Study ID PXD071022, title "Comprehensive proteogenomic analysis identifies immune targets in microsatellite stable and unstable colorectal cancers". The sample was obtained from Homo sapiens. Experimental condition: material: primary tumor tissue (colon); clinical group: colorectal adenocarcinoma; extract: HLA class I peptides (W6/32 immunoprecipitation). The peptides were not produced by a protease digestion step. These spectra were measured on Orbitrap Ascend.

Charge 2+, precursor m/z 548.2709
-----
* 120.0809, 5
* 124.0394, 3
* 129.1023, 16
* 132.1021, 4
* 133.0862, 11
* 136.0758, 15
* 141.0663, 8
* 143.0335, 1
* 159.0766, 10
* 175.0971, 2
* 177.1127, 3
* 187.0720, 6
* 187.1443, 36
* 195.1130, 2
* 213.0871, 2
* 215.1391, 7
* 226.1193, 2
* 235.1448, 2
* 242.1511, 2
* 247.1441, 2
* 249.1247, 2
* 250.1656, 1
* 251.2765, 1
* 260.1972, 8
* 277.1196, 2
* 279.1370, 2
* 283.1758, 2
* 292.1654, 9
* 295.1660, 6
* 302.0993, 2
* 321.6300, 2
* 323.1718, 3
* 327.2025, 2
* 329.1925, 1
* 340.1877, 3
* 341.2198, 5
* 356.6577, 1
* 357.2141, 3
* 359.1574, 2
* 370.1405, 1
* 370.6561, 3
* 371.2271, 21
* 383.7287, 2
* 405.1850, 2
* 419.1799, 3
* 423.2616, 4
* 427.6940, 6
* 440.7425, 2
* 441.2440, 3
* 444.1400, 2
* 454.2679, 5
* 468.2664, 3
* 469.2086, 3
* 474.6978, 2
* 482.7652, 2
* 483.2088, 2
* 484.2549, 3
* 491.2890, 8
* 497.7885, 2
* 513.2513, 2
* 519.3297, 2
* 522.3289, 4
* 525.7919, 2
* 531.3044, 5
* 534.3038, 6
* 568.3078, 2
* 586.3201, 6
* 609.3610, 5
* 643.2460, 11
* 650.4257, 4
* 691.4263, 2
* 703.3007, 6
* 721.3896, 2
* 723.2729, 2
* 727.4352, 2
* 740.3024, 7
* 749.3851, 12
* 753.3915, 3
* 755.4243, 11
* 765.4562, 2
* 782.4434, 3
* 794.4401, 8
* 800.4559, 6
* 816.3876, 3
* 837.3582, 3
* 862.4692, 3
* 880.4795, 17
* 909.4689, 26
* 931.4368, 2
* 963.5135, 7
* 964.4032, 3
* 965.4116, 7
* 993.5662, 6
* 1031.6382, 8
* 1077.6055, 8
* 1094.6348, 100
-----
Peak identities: {"y1": 132.1021, "y2": 260.1972, "y3": 423.2616, "y4": 522.3289, "y5": 609.3610, "y7": 794.4401, "y8": 909.4689, "b2": 187.0720, "b3": 302.0993, "a2": 159.0766, "imm Y": 136.0758}
Candidates:
  GEDGQSVYKL [secure]
Modified residues: none; Elemental formula: C47H74N12O18; Calculated monoisotopic mass: 1094.5244 Da; Precursor error: +2.6 ppm; Explained intensity: 16%; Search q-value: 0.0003; Residues whose order the peaks leave open: G1-E2, G4-Q5
Likely interfering peptide: TLDDKKVYL, charge 2, m/z 547.81; its peaks: b2 215.1391, y2 295.1660, y5 650.4257, y6 765.4562, b7 800.4559, y7 880.4795, b8 963.5135, y8 993.5662